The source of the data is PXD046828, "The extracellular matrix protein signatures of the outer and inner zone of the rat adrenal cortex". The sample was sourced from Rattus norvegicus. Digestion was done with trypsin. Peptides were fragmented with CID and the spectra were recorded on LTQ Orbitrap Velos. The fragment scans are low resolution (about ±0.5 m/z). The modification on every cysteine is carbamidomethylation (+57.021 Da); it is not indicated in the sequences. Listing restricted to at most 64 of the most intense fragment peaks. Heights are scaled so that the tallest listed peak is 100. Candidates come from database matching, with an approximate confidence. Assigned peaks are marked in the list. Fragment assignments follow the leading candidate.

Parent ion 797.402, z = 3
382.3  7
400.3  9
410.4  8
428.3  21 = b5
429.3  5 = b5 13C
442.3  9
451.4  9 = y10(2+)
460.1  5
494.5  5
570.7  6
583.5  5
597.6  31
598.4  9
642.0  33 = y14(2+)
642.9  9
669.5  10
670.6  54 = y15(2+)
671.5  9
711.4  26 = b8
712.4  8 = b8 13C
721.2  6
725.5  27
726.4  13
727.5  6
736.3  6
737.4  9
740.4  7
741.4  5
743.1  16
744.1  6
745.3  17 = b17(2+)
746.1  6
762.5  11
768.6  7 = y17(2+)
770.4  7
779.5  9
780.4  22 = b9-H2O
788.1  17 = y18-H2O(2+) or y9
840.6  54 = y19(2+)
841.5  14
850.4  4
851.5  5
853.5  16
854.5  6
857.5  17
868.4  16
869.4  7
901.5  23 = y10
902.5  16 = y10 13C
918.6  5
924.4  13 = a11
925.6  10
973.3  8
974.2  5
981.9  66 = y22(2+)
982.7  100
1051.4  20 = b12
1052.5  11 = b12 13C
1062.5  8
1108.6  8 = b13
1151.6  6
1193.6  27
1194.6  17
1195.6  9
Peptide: GEAGLP(+15.99)GLSGPVGPP(+15.99)GNP(+15.99)GANGLTGAK (prob. 35%); none of these (prob. 65%)
Precursor neutral mass: 2389.184 Da